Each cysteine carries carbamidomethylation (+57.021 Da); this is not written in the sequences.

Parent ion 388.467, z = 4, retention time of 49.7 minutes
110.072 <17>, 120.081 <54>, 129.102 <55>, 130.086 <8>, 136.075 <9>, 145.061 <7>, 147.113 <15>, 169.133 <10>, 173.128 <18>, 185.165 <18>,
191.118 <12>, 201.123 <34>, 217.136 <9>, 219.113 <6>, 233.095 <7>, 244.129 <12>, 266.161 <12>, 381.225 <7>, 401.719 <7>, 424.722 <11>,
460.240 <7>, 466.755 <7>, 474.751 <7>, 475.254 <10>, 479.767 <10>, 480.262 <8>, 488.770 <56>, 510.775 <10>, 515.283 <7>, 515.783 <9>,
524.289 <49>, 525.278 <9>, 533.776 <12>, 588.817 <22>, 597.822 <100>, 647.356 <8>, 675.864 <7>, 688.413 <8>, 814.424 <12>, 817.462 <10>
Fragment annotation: y1+ = 147.113; y3+ = 381.225; y3++ = 191.118; y9++ = 488.770; y10++ = 524.289; y11++ = 597.822; y12++ = 647.356; y13++ = 675.864; b2+ = 201.123; y1-H2O+ = 129.102; y1-NH3+ = 130.086; y2-H2O+ = 266.161; y9-H2O++ = 479.767; y9-NH3++ = 480.262; y10-H2O++ = 515.283; y11-H2O++ = 588.817; a2+ = 173.128; internal SG = 145.061; internal FA = 219.113; internal SGV = 244.129; immonium H = 110.072; immonium F = 120.081
Proposed sequence: LSGVFAPRPSTGPHK
Reliability: 99%
Formula: C70H111N21O19; Explained intensity: 75%; Bonds covered: 7 of 14; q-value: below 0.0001; Protein's organism: Nematostella vectensis; Neutral mass: 1549.839 Da; Residues the ladder does not order: L1-S2, P7-G12, P13-H14

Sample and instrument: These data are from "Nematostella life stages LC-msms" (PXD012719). The sample derives from Nematostella vectensis. Protein cleavage by trypsin. Fragmentation by HCD; spectra measured on Q Exactive.